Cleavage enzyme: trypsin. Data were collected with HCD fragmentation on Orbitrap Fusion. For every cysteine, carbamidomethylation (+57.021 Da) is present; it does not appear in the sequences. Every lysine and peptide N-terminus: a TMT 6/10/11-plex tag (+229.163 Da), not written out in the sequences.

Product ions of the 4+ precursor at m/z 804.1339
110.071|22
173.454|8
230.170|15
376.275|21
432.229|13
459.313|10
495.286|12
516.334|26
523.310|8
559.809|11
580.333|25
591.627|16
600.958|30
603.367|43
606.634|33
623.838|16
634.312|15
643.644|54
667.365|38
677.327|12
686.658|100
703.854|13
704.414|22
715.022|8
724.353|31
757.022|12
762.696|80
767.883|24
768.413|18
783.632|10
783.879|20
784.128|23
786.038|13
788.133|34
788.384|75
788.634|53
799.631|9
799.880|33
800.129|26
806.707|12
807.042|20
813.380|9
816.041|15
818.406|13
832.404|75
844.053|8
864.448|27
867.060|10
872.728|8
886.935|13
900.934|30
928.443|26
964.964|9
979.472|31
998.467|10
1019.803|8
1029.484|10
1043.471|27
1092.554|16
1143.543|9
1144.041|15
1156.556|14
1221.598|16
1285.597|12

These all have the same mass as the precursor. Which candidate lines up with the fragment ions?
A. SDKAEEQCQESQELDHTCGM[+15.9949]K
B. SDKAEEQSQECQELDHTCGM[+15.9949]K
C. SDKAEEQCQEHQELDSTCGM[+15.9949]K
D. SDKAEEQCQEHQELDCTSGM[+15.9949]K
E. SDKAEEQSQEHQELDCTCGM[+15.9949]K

D, that is, SDKAEEQCQEHQELDCTSGM[+15.9949]K. Matched b and y ion counts: 10 for A, 8 for B, 23 for C, 26 for D and 9 for E.

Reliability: 0.99
Assigned peaks: 110.071 (immonium H), 230.170 (whole tag), 376.275 (y1), 432.229 (b2), 459.313 (y2-CH4SO), 495.286 (b5^2), 516.334 (y3-CH4SO), 523.310 (y2), 559.809 (b6^2), 580.333 (y3), 600.958 (b11^3), 603.367 (y4-CH4SO), 623.838 (b7^2), 643.644 (b12^3), 667.365 (y4), 686.658 (b13^3), 703.854 (b8^2), 704.414 (y5-CH4SO), 724.353 (b14^3), 762.696 (b15^3), 767.883 (b9^2), 768.413 (y5), 788.133 (precursor-CH4SO^4), 788.384 (precursor-CH4SO^4 13C), 788.634 (precursor-CH4SO^4 13C2), 799.631 (precursor-H2O^4), 799.880 (precursor-NH3^4), 800.129 (precursor-NH3^4 13C), 816.041 (b16^3), 832.404 (b10^2), 864.448 (y6-CH4SO), 900.934 (b11^2), 928.443 (y6), 964.964 (b12^2), 979.472 (y7-CH4SO), 1029.484 (b13^2), 1043.471 (y7), 1092.554 (y8-CH4SO), 1143.543 (b15^2), 1144.041 (b15^2 13C), 1156.556 (y8), 1221.598 (y9-CH4SO), 1285.597 (y9)